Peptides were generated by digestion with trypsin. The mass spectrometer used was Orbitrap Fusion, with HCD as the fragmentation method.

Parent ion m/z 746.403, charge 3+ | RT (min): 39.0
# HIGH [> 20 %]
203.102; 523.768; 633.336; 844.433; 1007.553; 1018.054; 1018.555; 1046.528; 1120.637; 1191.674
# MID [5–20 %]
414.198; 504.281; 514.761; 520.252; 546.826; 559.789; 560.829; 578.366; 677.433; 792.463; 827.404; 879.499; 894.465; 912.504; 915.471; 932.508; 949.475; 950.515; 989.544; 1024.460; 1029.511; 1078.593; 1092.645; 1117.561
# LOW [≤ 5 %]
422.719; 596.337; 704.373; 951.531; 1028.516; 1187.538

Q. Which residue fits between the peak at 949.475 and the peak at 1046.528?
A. The match is proline (P): gap 97.053, residue mass 97.053.

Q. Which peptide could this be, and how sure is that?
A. LLTHLVDSAGLAPGVEHLPNPS
Confidence: firm

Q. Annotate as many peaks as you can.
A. 203.102 [y2]; 414.198 [y4]; 949.475 [y9]; 1046.528 [y10]; 523.768 [y10 2+]; 1117.561 [y11]; 578.366 [b5]; 677.433 [b6]; 792.463 [b7]; 879.499 [b8]; 1007.553 [b10]; 504.281 [b10 2+]; 1120.637 [b11]; 1191.674 [b12]; 596.337 [b12 2+]; 912.504 [b18 2+]; 1018.054 [b20 2+]; 1028.516 [y10-H2O]; 1029.511 [y10-NH3]; 514.761 [y10-H2O 2+]; 989.544 [b10-H2O]; 1092.645 [a11]; 520.252 [internal-PGVEH]; 633.336 [internal-PGVEHL]; 1018.555 [b20 2+ iso1]

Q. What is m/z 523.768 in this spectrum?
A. Ion: y10 2+. m/z: 523.768. Corresponds to the last 10 residues (PGVEHLPNPS), charge 2+.

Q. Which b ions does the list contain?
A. b5, b6, b7, b8, b10, b11, b12, b18 and b20.